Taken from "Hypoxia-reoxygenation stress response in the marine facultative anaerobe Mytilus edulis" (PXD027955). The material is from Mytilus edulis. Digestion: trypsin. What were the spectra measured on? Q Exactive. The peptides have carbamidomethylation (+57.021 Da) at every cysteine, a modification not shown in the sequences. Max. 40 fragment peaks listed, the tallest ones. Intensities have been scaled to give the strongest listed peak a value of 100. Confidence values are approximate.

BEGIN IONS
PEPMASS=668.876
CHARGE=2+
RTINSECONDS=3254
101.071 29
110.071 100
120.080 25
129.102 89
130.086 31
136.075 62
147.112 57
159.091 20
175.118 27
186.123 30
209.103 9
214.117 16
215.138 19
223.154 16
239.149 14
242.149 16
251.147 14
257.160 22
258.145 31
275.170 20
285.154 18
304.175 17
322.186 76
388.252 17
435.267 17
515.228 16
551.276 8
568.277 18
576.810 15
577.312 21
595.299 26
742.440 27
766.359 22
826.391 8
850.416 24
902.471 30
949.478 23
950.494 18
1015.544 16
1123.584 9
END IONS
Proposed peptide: LAHLCPSAVLQK
ID confidence: 99%
Close rivals: none
Calculated mass: 1335.7333 Da | Explained intensity: 69% | Backbone bonds with an ion: 8 of 11 | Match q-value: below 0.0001 | Protein match: CAND1 (MEDL_44298, A0A8S3TDR3) | Species: Mytilus edulis | Precursor neutral mass: 1335.737 Da
Ions assigned:
- 101.071: imm Q
- 110.071: imm H
- 129.102: y1-H2O+
- 130.086: y1-NH3+
- 147.112: y1+
- 209.103: internal AH
- 223.154: internal HL-CO
- 242.149: internal LQ
- 251.147: internal HL
- 257.160: y2-H2O+
- 258.145: y2-NH3+
- 275.170: y2+
- 304.175: b3-H2O+
- 322.186: b3+
- 388.252: y3+
- 435.267: b4+
- 576.810: y10++
- 577.312: y10++ M+1
- 595.299: b5+
- 742.440: y7+
- 850.416: b8+
- 902.471: y8+
- 949.478: b9+
- 1015.544: y9+